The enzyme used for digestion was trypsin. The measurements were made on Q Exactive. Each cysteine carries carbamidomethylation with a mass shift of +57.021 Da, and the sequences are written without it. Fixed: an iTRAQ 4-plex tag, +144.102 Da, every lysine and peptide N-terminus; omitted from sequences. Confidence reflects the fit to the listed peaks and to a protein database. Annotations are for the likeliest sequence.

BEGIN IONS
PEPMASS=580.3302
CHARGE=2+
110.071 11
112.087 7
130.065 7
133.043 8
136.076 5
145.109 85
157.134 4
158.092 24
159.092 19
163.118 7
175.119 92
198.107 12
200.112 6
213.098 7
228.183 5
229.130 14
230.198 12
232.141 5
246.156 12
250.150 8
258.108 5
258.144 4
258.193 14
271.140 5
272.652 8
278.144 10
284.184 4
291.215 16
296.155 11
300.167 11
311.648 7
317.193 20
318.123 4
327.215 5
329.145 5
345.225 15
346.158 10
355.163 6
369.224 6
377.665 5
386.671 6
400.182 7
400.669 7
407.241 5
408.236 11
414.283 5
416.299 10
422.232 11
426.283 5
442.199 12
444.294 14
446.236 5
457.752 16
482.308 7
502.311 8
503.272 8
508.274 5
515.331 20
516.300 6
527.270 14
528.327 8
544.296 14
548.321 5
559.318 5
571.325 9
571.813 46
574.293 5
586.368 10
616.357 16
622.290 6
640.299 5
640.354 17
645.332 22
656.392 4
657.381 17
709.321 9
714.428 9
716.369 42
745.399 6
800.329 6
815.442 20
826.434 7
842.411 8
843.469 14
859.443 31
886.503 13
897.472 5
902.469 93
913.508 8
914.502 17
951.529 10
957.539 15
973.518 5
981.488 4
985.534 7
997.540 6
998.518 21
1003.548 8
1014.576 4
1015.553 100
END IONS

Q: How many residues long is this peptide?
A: 10 amino acid residues.

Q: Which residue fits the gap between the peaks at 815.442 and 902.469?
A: Delta = 87.027; match: serine (S) (residue mass 87.032).

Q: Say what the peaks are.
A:
| m/z | ion |
|---|---|
| 112.087 | immonium R-NH3 |
| 145.109 | whole tag |
| 158.092 | y1-NH3+ |
| 175.119 | y1+ |
| 229.130 | y2-NH3+ |
| 230.198 | a1+ |
| 246.156 | y2+ |
| 258.108 | QE internal |
| 258.144 | SVA internal |
| 258.193 | b1+ |
| 271.140 | AAQ internal |
| 300.167 | y3-NH3+ |
| 317.193 | y3+ |
| 327.215 | b2-H2O+ |
| 329.145 | AQE internal |
| 345.225 | b2+ |
| 400.182 | AAQE internal |
| 416.299 | a3+ |
| 426.283 | b3-H2O+ |
| 444.294 | b3+ |
| 446.236 | y4+ |
| 515.331 | b4+ |
| 571.325 | prec-H2O++ |
| 571.813 | prec-NH3++ |
| 574.293 | y5+ |
| 586.368 | b5+ |
| 645.332 | y6+ |
| 714.428 | b6+ |
| 716.369 | y7+ |
| 815.442 | y8+ |
| 843.469 | b7+ |
| 897.472 | b8-NH3+ |
| 902.469 | y9+ |
| 914.502 | b8+ |
| 985.534 | b9+ |

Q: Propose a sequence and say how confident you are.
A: LSVAAQEAAR, probability 0.99

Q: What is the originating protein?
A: Plectin (Plec, Q9QXS1), residues 2428 to 2437.

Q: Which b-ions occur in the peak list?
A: b1, b2, b3, b4, b5, b6, b7, b8 and b9.

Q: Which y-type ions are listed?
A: y1, y2, y3, y4, y5, y6, y7, y8 and y9.

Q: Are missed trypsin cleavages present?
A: No missed sites.